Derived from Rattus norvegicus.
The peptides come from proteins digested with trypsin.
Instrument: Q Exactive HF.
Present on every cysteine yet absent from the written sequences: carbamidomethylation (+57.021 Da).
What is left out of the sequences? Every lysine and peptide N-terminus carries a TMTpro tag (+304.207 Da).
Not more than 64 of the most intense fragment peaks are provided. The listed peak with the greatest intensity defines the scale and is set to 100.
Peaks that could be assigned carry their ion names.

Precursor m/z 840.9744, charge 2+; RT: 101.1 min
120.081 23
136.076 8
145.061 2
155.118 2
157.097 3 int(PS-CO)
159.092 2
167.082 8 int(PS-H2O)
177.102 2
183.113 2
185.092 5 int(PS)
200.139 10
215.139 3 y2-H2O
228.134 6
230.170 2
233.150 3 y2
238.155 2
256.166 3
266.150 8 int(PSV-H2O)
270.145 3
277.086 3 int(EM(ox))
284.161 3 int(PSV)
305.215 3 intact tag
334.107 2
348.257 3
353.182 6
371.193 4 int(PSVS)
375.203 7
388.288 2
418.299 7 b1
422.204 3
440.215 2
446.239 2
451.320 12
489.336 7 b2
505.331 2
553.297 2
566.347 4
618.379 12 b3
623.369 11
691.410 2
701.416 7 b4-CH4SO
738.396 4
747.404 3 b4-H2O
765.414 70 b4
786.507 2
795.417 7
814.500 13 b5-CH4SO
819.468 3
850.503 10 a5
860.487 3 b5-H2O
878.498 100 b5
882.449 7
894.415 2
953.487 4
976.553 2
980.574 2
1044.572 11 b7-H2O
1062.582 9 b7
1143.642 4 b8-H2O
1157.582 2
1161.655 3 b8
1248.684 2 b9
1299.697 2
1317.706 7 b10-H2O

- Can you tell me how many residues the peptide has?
  Number of residues: 13.

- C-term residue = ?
  It is threonine (T).

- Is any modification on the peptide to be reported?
  Yes. What should be reported: oxidation on M4.

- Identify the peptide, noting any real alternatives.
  {"LAEM(ox)LPSVSSILT": 0.99}